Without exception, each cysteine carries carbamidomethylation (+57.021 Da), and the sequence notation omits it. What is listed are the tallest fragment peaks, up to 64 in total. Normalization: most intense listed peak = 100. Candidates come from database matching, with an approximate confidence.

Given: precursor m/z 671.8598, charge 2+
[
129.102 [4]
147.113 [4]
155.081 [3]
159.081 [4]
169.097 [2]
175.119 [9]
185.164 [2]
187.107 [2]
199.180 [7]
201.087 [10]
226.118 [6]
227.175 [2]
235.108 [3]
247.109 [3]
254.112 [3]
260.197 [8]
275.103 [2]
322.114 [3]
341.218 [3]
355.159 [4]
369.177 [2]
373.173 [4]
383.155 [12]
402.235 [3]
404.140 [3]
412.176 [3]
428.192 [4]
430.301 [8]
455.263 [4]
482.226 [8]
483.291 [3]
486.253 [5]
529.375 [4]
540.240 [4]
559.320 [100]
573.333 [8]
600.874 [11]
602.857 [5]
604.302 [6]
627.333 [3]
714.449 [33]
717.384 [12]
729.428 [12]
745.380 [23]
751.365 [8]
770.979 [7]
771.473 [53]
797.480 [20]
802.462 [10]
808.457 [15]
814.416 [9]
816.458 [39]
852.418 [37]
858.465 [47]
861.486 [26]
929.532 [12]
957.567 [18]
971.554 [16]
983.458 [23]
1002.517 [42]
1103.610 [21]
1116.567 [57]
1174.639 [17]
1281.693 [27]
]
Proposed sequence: [Gln->pyro-Glu]-QAAEVM[Oxidation]GQVGIIK
P(correct): 0.90
Mods: cyclisation to pyroglutamate on the N-terminus and oxidation on M6 | Bond coverage: 8 of 12 | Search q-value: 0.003 | Organism: Chlamydomonas reinhardtii | Precursor neutral mass: 1341.705 Da | Residues the ladder does not order: Q1-A3, G7-Q8, G10-I11
Ions assigned: y(1)-H2O+ 129.102; y(1)+ 147.113; a(2)+ 155.081; a(3)+ 226.118; b(3)+ 254.112; y(2)+ 260.197; a(4)+ 355.159; b(4)+ 383.155; y(4)+ 430.301; b(5)+ 482.226; y(5)+ 529.375; y(7)+ 714.449; y(8)+ 861.486

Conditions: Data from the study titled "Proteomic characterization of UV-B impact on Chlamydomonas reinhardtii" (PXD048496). In terms of species, the sample is from Chlamydomonas reinhardtii. Sample conditions: material: cells, membrane-enriched pellet; treatment: UV-B; time: 16 h; medium: High Salt Medium. The protease here was trypsin. MS instrument: Q Exactive HF.